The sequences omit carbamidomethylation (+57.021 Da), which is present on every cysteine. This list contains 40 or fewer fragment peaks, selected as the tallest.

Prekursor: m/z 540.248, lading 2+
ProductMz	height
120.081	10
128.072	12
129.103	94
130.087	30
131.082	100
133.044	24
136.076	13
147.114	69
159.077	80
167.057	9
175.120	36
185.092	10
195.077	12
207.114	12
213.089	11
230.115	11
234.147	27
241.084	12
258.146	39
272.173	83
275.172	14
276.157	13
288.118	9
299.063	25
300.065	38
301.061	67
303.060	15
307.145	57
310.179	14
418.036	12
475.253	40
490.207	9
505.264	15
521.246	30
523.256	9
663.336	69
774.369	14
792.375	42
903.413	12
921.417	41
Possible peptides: {"SAEEGTTEQK": 0.99}
Elemental formula: C42H70N12O21 | Bond coverage: 6 of 9 | Protein match: La protein 1 (LA1, Q93ZV7) | Protein positions: 246-255 | Species: Arabidopsis thaliana
What each peak is: 131.082: a2, 129.103: y1-H2O, 159.077: b2, 663.336: y6, 147.114: y1, 792.375: y7, 921.417: y8, 258.146: y2-NH3, 130.087: y1-NH3, 505.264: y4, 275.172: y2, 774.369: y7-H2O, 903.413: y8-H2O, 288.118: b3

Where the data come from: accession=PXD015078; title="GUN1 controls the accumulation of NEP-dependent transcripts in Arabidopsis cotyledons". Sample organism: Arabidopsis thaliana. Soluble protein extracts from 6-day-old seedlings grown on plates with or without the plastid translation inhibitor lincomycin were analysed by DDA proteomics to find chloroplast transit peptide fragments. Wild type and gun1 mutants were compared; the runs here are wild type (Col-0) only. Conditions of this sample: strain: Col-0; genotype: wild type; material: seedlings (cotyledons); treatment: lincomycin; time: 6 days after sowing; extract: soluble protein fraction. The proteins underwent trypsin digestion. Spectrometer: Q Exactive.